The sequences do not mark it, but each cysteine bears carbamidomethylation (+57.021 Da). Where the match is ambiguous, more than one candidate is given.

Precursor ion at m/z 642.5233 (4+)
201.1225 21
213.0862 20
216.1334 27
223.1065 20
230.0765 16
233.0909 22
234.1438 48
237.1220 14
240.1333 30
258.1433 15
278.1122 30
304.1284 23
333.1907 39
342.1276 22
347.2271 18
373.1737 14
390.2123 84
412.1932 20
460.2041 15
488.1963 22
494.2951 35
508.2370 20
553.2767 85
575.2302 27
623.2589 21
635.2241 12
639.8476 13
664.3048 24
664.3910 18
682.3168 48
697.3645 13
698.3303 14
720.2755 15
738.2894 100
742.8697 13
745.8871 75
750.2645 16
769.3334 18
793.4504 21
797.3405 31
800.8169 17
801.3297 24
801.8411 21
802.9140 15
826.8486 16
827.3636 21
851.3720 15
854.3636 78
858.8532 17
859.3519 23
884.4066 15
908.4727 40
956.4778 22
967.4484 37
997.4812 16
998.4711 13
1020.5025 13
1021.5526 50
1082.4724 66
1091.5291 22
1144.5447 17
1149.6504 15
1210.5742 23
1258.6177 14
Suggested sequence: YSKEDDLDDM[Oxidation]EKDLGDEYGWK (99%)
PTMs: oxidation on M10 | Precursor mass error: -2.0 ppm | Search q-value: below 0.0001 | Source protein: Transmembrane 9 superfamily member (MEDL_48624, A0A8S3TRA1) | Protein positions: 248-268 | Observed mass: 2566.064 Da
Peak identities: {"738.2894": "b6", "553.2767": "y4", "390.2123": "y3", "854.3636": "y7", "1082.4724": "y9", "682.3168": "y5", "333.1907": "y2", "967.4484": "y8", "797.3405": "y6", "240.1333": "internal KE-H2O", "216.1334": "internal SK", "664.3048": "y5-H2O", "1210.5742": "y10", "859.3519": "y14^2 M+1", "233.0909": "b2-H2O", "488.1963": "internal KEDD", "623.2589": "b5", "508.2370": "b4", "223.1065": "a2", "858.8532": "y14^2", "800.8169": "b13^2", "826.8486": "y14-CH4SO^2", "851.3720": "b7", "258.1433": "internal KE", "720.2755": "b6-H2O", "460.2041": "internal SKED"}

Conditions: Derived from Mytilus edulis. The study tests how isolated mitochondria of the blue mussel respond to acute hypoxia-reoxygenation stress (10 min anoxia then 15 min reoxygenation) compared with normoxic controls. Enriched mitochondrial phosphoproteins were analysed by label-free LC-MS/MS in five biological replicates per condition. Sample conditions: material: digestive gland mitochondria; extract: phosphoprotein enrichment; treatment: hypoxia-reoxygenation (10 min anoxia, 15 min reoxygenation). Digestion: trypsin. These spectra were measured on Q Exactive.